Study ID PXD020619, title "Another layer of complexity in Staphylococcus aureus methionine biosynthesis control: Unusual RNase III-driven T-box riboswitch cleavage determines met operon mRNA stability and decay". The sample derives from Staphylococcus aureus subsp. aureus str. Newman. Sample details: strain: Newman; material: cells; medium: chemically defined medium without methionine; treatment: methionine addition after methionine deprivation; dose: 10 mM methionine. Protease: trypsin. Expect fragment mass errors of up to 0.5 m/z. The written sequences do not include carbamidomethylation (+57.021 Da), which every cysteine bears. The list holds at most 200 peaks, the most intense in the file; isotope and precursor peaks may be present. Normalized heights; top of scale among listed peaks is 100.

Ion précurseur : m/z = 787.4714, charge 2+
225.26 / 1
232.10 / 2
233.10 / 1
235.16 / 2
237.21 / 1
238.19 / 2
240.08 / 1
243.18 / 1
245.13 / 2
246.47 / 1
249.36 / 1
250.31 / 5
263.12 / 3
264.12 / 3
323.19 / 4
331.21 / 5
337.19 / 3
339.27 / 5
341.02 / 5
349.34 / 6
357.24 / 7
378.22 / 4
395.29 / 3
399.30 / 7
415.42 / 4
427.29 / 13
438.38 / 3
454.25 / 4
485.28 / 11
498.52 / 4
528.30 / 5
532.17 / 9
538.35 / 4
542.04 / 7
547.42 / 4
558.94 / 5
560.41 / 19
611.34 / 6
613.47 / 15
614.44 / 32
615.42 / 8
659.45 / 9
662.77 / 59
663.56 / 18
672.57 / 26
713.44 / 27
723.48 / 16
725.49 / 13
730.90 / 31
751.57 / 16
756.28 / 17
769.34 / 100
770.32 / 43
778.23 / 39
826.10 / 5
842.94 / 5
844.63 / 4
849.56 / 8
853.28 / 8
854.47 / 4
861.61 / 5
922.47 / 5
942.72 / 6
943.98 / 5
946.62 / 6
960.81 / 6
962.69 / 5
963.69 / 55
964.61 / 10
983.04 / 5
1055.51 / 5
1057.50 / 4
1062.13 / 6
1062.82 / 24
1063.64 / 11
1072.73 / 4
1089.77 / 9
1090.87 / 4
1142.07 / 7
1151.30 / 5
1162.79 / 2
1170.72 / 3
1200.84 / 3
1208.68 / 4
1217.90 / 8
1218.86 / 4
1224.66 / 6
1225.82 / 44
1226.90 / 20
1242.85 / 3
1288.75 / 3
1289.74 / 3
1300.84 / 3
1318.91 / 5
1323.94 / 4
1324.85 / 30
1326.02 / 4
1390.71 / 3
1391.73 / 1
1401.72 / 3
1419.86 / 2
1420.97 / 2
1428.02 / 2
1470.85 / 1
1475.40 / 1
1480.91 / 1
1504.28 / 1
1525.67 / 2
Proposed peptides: {"IK(+8.01)VYVNK(+8.01)VEQTTK(+8.01)": "high"}
Modifications: a heavy SILAC label on K2, a heavy SILAC label on K7 and a heavy SILAC label on K13
Molecular formula: C52[13C]18H120N12[15N]6O21
Monoisotopic mass: 1572.9301 Da
Precursor error: -1.2 ppm
Explained intensity: 53%
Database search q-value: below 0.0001
Source protein: Transcription termination/antitermination protein NusA (nusA, A0A0H3K8E2)
Organism: Staphylococcus aureus
Precursor neutral mass: 1572.928 Da
Explained peaks: 485.28 (y4); 614.44 (y5 +E); 713.44 (y6 +V); 849.56 (y7 +K(+8.01)); 963.69 (y8 +N); 1062.82 (y9 +V); 532.17 (y9^2); 1225.82 (y10 +Y); 613.47 (y10^2); 1324.85 (y11 +V); 662.77 (y11^2); 730.90 (y12^2 +K(+8.01)); 250.31 (b2 +IK(+8.01)); 349.34 (b3 +V); 725.49 (b6 +YVN); 861.61 (b7 +K(+8.01)); 960.81 (b8 +V); 1089.77 (b9 +E); 1217.90 (b10 +Q); 1318.91 (b11 +T); 1419.86 (b12 +T); 339.27 (y3-H2O); 946.62 (y8-NH3); 1208.68 (y10-NH3); 844.63 (b7-NH3); 942.72 (b8-H2O); 1072.73 (b9-NH3); 1200.84 (b10-NH3); 1300.84 (b11-H2O); 778.23 (p-H2O^2); 615.42 (y5 13C); 964.61 (y8 13C); 1063.64 (y9 13C); 1090.87 (b9 13C); 1218.86 (b10 13C); 1226.90 (y10 13C); 1326.02 (y11 13C)